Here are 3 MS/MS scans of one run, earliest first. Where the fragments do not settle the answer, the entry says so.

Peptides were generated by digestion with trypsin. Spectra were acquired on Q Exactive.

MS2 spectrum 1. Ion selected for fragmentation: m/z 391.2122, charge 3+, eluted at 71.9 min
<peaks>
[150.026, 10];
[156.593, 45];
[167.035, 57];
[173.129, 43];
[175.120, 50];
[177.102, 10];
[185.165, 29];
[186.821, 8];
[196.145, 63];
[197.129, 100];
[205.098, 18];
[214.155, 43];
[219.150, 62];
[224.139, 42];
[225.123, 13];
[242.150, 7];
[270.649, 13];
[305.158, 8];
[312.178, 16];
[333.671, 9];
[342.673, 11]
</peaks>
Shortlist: none found

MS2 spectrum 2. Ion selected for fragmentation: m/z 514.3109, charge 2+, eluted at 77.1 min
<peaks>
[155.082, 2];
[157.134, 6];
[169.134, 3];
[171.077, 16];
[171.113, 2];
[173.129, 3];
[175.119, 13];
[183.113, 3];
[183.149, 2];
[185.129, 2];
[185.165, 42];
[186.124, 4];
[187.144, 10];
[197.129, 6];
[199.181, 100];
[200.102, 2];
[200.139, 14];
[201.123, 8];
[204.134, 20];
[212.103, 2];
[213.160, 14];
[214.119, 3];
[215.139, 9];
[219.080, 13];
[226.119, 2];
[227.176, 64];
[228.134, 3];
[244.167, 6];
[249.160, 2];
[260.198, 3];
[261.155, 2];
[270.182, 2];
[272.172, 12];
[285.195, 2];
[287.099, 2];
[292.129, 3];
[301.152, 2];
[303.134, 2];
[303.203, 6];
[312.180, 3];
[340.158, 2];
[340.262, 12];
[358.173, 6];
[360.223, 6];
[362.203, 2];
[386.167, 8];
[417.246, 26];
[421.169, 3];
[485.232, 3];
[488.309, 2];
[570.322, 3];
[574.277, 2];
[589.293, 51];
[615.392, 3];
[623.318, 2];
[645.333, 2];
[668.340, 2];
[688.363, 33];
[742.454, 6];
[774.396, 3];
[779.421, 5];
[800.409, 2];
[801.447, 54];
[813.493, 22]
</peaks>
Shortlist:
#1 LLLVGDGGVGK, 95%
Fragment assignments: 185.17 -> internal LV-CO, 186.12 -> y2-H2O, 199.18 -> a2, 204.13 -> y2, 213.16 -> internal LV, 214.12 -> internal GGV, 227.18 -> b2, 270.18 -> internal LVG, 285.20 -> y3-H2O, 287.10 -> internal GDGG, 303.20 -> y3, 340.26 -> b3, 360.22 -> y4, 417.25 -> y5, 589.29 -> y7, 688.36 -> y8, 801.45 -> y9

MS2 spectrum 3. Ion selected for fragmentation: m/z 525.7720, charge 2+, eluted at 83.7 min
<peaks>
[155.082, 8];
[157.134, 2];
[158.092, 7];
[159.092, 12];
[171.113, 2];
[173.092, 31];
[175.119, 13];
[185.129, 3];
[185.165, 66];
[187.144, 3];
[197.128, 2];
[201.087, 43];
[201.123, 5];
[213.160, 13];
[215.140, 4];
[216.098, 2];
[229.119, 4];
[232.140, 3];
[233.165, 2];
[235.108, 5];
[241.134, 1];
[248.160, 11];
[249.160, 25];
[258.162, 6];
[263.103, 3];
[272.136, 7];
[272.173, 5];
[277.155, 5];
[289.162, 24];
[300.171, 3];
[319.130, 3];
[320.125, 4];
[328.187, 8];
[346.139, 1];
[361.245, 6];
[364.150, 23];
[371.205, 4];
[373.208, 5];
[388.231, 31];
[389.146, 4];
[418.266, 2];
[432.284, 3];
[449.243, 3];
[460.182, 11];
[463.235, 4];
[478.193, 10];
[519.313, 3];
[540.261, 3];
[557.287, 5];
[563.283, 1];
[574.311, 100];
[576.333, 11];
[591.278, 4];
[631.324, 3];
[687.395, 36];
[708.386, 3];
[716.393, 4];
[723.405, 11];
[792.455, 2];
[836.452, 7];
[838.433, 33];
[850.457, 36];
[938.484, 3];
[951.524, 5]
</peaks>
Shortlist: not identified